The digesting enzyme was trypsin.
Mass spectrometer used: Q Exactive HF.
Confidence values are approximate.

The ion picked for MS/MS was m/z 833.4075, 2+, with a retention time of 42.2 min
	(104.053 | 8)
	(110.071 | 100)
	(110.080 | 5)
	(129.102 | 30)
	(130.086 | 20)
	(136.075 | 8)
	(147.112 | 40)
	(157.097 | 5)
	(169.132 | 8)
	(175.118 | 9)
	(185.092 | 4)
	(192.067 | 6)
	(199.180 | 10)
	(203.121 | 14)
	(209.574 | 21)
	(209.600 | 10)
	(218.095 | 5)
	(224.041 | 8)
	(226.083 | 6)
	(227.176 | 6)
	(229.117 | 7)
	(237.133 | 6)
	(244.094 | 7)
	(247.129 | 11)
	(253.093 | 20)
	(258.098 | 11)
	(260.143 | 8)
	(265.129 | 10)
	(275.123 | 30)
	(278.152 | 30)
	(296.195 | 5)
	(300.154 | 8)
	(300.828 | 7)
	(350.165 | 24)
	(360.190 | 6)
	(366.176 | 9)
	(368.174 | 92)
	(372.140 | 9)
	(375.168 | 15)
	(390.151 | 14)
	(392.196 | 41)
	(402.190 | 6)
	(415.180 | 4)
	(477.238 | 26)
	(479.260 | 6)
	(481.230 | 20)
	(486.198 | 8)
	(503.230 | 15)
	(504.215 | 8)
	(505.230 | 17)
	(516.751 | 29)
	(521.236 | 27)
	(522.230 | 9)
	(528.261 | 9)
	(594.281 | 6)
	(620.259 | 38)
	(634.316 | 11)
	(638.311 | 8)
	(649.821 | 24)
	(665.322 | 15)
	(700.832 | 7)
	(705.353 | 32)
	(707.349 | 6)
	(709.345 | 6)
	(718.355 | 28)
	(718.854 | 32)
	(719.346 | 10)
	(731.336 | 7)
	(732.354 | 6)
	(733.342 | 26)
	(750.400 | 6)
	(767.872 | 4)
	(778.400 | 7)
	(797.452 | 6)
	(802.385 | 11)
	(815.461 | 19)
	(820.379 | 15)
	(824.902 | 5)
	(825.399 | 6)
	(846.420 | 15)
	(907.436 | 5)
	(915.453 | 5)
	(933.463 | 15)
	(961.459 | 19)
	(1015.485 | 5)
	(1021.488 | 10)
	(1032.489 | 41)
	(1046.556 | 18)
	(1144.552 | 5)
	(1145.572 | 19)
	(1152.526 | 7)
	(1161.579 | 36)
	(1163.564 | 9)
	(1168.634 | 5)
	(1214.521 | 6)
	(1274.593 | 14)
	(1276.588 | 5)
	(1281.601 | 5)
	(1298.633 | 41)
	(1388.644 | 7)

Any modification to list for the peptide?
No, none.

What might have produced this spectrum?
MVHHDIIDAIENMK
Certainty: secure, 99%
Alternatives: none found

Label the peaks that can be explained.
147.112: y1 +K
278.152: y2 +M
392.196: y3 +N
521.236: y4 +E
634.316: y5 +I
705.353: y6 +A
820.379: y7 +D
933.463: y8 +I
1046.556: y9 +I
1161.579: y10 +D
1298.633: y11 +H
649.821: y11^2
718.355: y12^2 +H
767.872: y13^2 +V
368.174: b3 +MVH
505.230: b4 +H
620.259: b5 +D
733.342: b6 +I
846.420: b7 +I
961.459: b8 +D
481.230: b8^2
1032.489: b9 +A
516.751: b9^2
1145.572: b10 +I
1388.644: b12 +EN
129.102: y1-H2O
130.086: y1-NH3
260.143: y2-H2O
375.168: y3-NH3
503.230: y4-H2O
504.215: y4-NH3
802.385: y7-H2O
402.190: y7-NH3^2
915.453: y8-H2O
1144.552: y10-NH3
1281.601: y11-NH3
709.345: y12-H2O^2
350.165: b3-H2O
203.121: a2
477.238: a4
824.902: p-NH3^2
199.180: int. II-CO
226.083: int. EN-H2O
227.176: int. II
229.117: int. DI
237.133: int. VH
244.094: int. EN
247.129: int. HH-CO
253.093: int. HD
275.123: int. HH
300.154: int. IDA
366.176: int. HDI
390.151: int. HHD
479.260: int. HDII
104.053: imm M
110.071: imm H
718.854: y12^2 M+1
825.399: p-NH3^2 M+1

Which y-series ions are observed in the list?
y1, y2, y3, y4, y5, y6, y7, y8, y9, y10, y11, y12 and y13.

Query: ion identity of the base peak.
The peak at m/z 110.071 belongs to imm H, i.e. the immonium ion of histidine.

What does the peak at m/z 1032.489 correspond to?
What appears at m/z 1032.489 is b9, namely the first 9 residues (MVHHDIIDA), charge 1+.